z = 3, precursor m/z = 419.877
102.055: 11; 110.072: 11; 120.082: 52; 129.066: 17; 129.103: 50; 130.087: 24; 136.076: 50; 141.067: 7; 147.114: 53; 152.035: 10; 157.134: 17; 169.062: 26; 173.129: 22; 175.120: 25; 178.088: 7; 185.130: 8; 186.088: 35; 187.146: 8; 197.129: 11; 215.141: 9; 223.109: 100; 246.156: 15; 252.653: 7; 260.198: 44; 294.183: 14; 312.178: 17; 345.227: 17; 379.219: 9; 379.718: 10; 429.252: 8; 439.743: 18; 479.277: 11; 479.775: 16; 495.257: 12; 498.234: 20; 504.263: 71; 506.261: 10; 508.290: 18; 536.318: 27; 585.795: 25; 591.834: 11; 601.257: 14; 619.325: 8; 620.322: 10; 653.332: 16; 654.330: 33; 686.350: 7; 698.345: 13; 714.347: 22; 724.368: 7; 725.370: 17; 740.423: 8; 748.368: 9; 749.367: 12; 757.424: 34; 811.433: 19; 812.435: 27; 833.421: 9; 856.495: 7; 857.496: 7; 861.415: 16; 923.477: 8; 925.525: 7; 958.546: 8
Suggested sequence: SYEERGELFK (confidence 0.99)
Molecular formula: C56H84N14O19
Bonds covered: 5 of 9
Protein match: UDP-N-acetylmuramoylalanine--D-glutamate ligase (murD, A0A8S0X6Y9)
Observed mass: 1256.609 Da
Explained peaks:
147.114,y1
294.183,y2
439.743,y7 2+
504.263,y8 2+
585.795,y9 2+
129.103,y1-H2O
130.087,y1-NH3
495.257,y8-H2O 2+
223.109,a2
102.055,Imm-E
120.082,Imm-F
136.076,Imm-Y
Looks chimeric with: FREVSEYVAR (3+, m/z 419.22): y1 175.120, y2 246.156, y3 345.227, y4 508.290, b5 619.325, y6 724.368, b6 748.368

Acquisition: Biological source: Acididesulfobacillus acetoxydans. The sample was digested using trypsin. The peptide ions were fragmented by HCD; the mass spectrometer was Orbitrap Exploris 480.